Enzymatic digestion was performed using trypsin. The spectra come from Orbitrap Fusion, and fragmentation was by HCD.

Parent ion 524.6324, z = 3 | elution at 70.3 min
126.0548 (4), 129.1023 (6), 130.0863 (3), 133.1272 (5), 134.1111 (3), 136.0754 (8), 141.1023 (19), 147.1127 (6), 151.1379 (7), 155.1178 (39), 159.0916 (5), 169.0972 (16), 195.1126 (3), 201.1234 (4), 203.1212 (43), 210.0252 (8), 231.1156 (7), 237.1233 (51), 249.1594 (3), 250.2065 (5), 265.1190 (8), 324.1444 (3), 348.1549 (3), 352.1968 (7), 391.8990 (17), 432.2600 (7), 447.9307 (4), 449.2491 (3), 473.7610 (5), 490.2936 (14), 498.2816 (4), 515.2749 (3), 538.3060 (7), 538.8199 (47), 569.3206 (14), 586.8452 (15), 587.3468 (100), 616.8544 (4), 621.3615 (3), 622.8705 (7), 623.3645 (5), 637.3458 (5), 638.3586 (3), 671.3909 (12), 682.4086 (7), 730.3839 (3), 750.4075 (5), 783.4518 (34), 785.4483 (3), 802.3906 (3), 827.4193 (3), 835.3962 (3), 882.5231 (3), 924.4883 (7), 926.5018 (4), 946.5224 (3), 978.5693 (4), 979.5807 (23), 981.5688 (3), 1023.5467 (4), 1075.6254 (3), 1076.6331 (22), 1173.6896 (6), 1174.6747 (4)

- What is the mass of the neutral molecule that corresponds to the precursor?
  1570.875 Da, where the mass equals 3 times (m/z − 1.00728).

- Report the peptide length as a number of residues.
  Length: 14 residues.

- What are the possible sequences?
  VMPAPPPK(+4)ENAWVK(+4) (confidence 99%)

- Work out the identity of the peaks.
  y10++ 587.3468; y9++ 538.8199; a2 203.1212; y8 979.5807; y9 1076.6331; PA-CO internal 141.1023; PA internal 169.0972; y8++ 490.2936; y12++ 671.3909; y1 151.1379; y11++ 622.8705; b2 231.1156; y10 1173.6896; y6 750.4075; y1-H2O 133.1272; y2 250.2065; Imm-W 159.0916; y12+++ 447.9307; PP internal 195.1126; y1-NH3 134.1111; y5 621.3615; y7 882.5231; PK(+4)ENAW internal 730.3839